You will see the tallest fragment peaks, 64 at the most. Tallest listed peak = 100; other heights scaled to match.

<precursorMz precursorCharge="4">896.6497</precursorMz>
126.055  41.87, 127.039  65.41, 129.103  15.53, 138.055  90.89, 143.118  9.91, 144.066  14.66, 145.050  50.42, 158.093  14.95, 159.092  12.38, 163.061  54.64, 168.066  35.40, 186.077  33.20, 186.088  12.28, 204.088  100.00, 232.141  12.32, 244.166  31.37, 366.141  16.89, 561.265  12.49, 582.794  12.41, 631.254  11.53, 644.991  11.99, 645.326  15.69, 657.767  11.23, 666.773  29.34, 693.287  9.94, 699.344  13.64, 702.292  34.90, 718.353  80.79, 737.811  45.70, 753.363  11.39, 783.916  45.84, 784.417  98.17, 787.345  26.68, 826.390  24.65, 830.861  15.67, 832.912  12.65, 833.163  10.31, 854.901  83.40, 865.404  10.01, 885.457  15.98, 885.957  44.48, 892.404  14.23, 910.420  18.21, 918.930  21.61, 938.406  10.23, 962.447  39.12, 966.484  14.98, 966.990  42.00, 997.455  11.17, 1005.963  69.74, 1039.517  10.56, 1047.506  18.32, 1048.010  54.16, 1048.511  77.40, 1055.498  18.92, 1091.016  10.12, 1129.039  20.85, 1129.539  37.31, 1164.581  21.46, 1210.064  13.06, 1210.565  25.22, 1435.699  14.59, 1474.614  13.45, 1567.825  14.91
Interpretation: EWEESRGEEEAAAVSSQGSEPSSPHQQIAEEGR
How sure: probable, 90%
Molecular formula: C146H223N45O61
Error: -1.0 ppm
Matched intensity: 37%
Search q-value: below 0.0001
Measured neutral mass: 3582.570 Da
Order not fixed by the main ion series: E1-E10, S19-E20, P21-S23, P24-I28, A29-E31, G32-R33
Ion assignments: 854.901 -> y16++, 718.353 -> y13++, 1005.963 -> y19++, 737.811 -> b13++, 962.447 -> y18++, 702.292 -> b12++, 666.773 -> b11++, 787.345 -> b14++, 826.390 -> y15++, 918.930 -> y17++, 1164.581 -> y10+, 1055.498 -> y20++, 910.420 -> y17-NH3++, 830.861 -> b15++, 158.093 -> y1-NH3+, 1435.699 -> y13+, 892.404 -> parent-NH3++++, 1474.614 -> b13+, 561.265 -> y5+, 582.794 -> y10++, 159.092 -> imm. W, 232.141 -> y2+, 631.254 -> b10++, 657.767 -> b11-H2O++, 997.455 -> y19-NH3++, 938.406 -> b17++, 1091.016 -> y21++, 693.287 -> b12-H2O++

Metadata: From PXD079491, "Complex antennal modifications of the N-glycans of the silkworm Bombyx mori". The sample analysed here came from Bombyx mori. Experimental condition: extract: HILIC glycopeptide enrichment, trypsin in-solution digest. Digestion enzyme: trypsin. Setup: Q Exactive HF, HCD.